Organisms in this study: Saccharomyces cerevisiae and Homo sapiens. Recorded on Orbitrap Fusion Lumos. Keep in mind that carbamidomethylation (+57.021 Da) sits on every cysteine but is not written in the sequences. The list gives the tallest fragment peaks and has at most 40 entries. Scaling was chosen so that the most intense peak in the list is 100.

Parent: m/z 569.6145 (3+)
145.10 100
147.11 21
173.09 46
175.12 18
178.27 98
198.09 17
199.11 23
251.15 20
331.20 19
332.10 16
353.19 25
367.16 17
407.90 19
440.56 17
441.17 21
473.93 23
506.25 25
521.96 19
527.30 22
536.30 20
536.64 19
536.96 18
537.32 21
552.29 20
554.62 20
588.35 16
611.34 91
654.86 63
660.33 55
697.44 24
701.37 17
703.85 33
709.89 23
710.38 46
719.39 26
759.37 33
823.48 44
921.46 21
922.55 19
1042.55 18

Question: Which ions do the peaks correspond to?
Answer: [(147.11, "y1+"), (331.20, "y3+"), (697.44, "y6+"), (921.46, "y8+"), (660.33, "y12++"), (703.85, "y13++"), (173.09, "b2+"), (823.48, "y8-H3PO4+"), (922.55, "y9-H3PO4+"), (527.30, "y10-H3PO4++"), (611.34, "y12-H3PO4++"), (654.86, "y13-H3PO4++"), (759.37, "y14-NH3++"), (145.10, "a2+"), (536.96, "precursor-H3PO4+++")]

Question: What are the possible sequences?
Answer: TAQSPAMVGS[+79.9663]PIRSPK (very strong)

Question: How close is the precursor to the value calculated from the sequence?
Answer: Theoretical m/z 569.6147; mass error -0.3 ppm.

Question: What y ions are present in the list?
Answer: y1, y3, y6, y8, y12 and y13.

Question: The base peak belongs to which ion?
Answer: The peak at m/z 145.10 comes from a2+, that is, the first 2 residues (TA), charge 1+, minus CO.

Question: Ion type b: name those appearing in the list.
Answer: b2.